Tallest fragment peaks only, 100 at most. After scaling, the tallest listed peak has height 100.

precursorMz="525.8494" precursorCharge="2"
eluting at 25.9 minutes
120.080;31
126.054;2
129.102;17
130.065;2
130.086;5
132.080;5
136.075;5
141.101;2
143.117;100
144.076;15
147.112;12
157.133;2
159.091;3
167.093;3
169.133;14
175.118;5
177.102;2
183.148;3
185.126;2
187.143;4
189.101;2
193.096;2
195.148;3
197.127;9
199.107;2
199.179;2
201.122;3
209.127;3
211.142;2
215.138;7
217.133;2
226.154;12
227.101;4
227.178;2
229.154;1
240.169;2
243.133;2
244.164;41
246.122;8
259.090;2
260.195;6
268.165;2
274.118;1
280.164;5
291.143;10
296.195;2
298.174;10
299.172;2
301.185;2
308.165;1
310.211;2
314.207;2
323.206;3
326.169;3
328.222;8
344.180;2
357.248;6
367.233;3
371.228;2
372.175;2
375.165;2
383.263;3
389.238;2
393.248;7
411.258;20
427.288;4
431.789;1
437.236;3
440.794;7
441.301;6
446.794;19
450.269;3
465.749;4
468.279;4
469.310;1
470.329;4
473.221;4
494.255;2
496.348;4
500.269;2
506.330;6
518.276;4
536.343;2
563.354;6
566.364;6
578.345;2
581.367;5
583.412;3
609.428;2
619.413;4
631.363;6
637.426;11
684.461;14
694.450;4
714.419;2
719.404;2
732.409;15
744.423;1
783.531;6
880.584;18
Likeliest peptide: (cam)-IPVTIIIPK (prob. 90%)
Modified residues: carbamidomethylation on the N-terminus
Monoisotopic mass: 1049.6849 Da
Error: -0.6 ppm
Backbone bonds with an ion: 8 of 8
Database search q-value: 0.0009
Neutral mass: 1049.684 Da
Peak annotations: a1 = 143.117, y2 = 244.164, internal PVTI = 411.258, y8 = 880.584, y1-H2O = 129.102, y6 = 684.461, y1 = 147.112, y2-H2O = 226.154, internal PVTIII = 637.426, internal PVT = 298.174, internal TII = 328.222, y8++ = 440.794, b5-H2O = 563.354, y7 = 783.531, y3 = 357.248, internal TIII = 441.301, y1-NH3 = 130.086, b5 = 581.367, internal PVT-H2O = 280.164, internal VTII = 427.288, b6 = 694.450, b4 = 468.279, y4 = 470.329, y7-H2O++ = 383.263, b4-H2O = 450.269, y5 = 583.412, b3 = 367.233, b2 = 268.165, a2 = 240.169, internal VTI-H2O = 296.195, internal VTI = 314.207, internal TII-H2O = 310.211, y8-H2O++ = 431.789

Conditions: Derived from Arabidopsis thaliana. Sample details: material: anthers; time: flower stage 12-15; extract: immunoprecipitate. The peptides come from proteins digested with trypsin. Instrument = LTQ; fragmentation = HCD.